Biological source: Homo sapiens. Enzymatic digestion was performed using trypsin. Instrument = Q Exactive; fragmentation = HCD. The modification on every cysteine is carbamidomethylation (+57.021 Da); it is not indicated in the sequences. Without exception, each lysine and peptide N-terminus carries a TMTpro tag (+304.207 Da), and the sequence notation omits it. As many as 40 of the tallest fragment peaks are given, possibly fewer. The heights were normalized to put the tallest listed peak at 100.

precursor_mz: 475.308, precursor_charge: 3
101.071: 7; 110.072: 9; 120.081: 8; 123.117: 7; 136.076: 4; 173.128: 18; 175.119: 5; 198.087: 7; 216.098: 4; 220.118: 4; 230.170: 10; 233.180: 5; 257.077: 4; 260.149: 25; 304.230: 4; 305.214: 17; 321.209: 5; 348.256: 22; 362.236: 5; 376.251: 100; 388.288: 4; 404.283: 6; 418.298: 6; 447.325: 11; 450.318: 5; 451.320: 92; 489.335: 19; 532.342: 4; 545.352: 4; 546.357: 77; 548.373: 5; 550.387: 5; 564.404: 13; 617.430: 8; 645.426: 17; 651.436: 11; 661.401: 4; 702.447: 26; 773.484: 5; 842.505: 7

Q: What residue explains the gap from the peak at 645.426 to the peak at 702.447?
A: The residue mass of glycine (G) is 57.021, which matches the gap of 57.021.

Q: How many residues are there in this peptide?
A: Residue count: 9.

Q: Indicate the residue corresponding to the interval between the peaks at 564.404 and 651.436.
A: The interval measures 87.032 and matches serine (S), residue mass 87.032.

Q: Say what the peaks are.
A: 451.320 y1 +K, 564.404 y2 +I, 651.436 y3 +S, 376.251 b1 +A, 489.335 b2 +L, 546.357 b3 +G, 645.426 b4 +V, 702.447 b5 +G, 773.484 b6 +A, 842.505 b7-H2O, 348.256 a1, 617.430 a4, 198.087 int. GAS-H2O, 216.098 int. GAS, 305.214 tag ion

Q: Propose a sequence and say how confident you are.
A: ALGVGASIK
P(correct): 99%
Not ruled out: n/a

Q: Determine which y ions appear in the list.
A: y1, y2 and y3.

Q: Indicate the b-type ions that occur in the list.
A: b1, b2, b3, b4, b5 and b6.